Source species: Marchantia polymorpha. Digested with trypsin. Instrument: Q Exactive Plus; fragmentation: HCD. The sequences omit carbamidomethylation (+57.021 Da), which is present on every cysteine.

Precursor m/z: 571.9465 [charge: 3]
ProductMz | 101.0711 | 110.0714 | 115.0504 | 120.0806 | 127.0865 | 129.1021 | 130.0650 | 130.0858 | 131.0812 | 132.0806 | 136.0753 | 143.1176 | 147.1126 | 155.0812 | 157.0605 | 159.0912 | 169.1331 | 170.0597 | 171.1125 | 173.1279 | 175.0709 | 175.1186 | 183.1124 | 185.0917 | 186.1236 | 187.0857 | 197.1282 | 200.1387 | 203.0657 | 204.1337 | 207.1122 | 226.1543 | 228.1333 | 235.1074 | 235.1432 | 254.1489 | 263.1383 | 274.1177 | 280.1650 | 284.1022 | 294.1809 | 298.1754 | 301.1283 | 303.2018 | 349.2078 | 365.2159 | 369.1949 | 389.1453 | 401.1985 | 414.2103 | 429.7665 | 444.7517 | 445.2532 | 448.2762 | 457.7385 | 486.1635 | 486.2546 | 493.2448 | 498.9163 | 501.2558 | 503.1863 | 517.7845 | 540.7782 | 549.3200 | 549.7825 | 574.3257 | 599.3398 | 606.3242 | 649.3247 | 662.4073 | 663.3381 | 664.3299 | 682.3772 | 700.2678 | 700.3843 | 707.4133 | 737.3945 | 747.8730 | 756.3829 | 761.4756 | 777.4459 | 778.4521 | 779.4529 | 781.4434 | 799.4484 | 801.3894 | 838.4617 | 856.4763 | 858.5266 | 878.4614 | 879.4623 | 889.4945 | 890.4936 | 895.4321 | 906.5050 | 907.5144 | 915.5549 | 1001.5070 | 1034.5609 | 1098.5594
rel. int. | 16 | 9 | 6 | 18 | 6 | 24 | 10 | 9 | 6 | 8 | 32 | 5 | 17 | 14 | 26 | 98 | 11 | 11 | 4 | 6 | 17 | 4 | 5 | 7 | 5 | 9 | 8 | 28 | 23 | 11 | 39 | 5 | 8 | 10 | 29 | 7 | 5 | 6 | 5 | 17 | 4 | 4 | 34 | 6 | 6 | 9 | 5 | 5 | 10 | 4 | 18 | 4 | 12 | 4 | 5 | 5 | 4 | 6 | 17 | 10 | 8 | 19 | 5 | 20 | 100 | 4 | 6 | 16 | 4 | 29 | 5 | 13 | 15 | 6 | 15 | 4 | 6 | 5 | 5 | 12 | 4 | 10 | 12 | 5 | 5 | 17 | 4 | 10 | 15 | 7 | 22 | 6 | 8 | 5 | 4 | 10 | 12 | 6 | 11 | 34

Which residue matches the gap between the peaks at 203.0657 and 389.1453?
Measured gap 186.0796 versus residue mass 186.0793: a match to tryptophan (W).

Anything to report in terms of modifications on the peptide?
Yes, oxidation on M12.

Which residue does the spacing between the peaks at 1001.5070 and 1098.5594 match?
Gap: 97.0524 | Match: proline (P) | Residue mass: 97.0528

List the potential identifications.
SDWNIPSIHDVM[Oxidation]VGK
Confidence: confident, 99%

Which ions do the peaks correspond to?
110.0714 (immonium H); 129.1021 (y1-H2O); 130.0858 (y1-NH3); 147.1126 (y1); 159.0912 (immonium W); 175.0709 (a2); 186.1236 (y2-H2O); 203.0657 (b2); 204.1337 (y2); 280.1650 (internal IPS-H2O); 298.1754 (internal IPS); 303.2018 (y3); 389.1453 (b3); 401.1985 (y7++); 414.2103 (internal WNI); 457.7385 (y8++); 486.1635 (b4-NH3); 501.2558 (y9++); 503.1863 (b4); 517.7845 (y10-CH4SO++); 540.7782 (y10-H2O++); 549.7825 (y10++); 574.3257 (y11-CH4SO++); 606.3242 (y11++); 649.3247 (internal PSIHDV); 664.3299 (y6); 737.3945 (y7-CH4SO); 747.8730 (y13-NH3++); 756.3829 (y13++); 801.3894 (y7); 895.4321 (b8-H2O); 1001.5070 (y9); 1034.5609 (y10-CH4SO); 1098.5594 (y10)

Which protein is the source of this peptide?
Chitin-binding type-1 domain-containing protein (AXG93_402s1110, A0A176WBW6), residues 215 to 229.

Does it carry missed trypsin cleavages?
None present.

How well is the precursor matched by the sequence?
The calculated value is m/z 571.9470, and the resulting error is -0.9 ppm.